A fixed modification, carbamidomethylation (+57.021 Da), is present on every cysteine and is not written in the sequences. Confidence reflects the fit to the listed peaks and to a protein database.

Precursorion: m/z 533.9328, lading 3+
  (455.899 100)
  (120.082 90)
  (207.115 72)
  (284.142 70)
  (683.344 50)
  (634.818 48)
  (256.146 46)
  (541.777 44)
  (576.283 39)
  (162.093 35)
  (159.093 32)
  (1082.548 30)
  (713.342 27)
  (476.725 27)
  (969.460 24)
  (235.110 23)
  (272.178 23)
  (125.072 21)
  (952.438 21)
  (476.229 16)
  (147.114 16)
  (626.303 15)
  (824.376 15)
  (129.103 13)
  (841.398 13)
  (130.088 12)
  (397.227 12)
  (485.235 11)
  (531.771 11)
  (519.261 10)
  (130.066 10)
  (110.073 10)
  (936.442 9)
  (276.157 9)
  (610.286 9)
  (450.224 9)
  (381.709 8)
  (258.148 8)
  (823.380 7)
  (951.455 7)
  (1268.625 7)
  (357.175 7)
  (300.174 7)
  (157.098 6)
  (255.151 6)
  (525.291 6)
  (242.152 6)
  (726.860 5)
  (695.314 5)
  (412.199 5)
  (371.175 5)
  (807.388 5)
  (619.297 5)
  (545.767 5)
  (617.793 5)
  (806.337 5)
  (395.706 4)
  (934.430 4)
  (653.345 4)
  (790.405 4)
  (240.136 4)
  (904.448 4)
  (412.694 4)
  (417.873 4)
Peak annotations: 147.114 y1+ +K, 276.157 y2+ +E, 519.261 y4+ +GW, 576.283 y5+ +G, 713.342 y6+ +H, 357.175 y6++, 841.398 y7+ +Q, 969.460 y8+ +Q, 485.235 y8++, 1082.548 y9+ +I, 541.777 y9++, 1268.625 y10+ +W, 634.818 y10++, 683.344 y11++ +P, 455.899 y11+++, 726.860 y12++ +S, 235.110 b2+ +FS, 129.103 y1-H2O+, 130.088 y1-NH3+, 258.148 y2-H2O+, 824.376 y7-NH3+, 412.199 y7-H2O++, 412.694 y7-NH3++, 951.455 y8-H2O+, 952.438 y8-NH3+, 476.229 y8-H2O++, 476.725 y8-NH3++, 626.303 y10-NH3++, 207.115 a2+, 242.152 internal-IQ, 256.146 internal-PW-CO, 272.178 internal-WI-CO, 284.142 internal-PW, 300.174 internal-WI, 371.175 internal-SPW, 397.227 internal-PWI, 653.345 internal-PWIQQ, 790.405 internal-PWIQQH, 110.073 H immonium, 120.082 F immonium, 159.093 W immonium
Sequence: FSPWIQQHGGWEK
Confidence: 0.99
Modified residues: none
Explained intensity: 84%
Protein match: Apoptosis facilitator Bcl-2-like protein 14 (BCL2L14, Q9BZR8)
Position in protein: 305-317
Measured neutral mass: 1598.777 Da
Order not shown by the fragments: G10-W11

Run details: Sample species: Homo sapiens. Fragmentation method: HCD.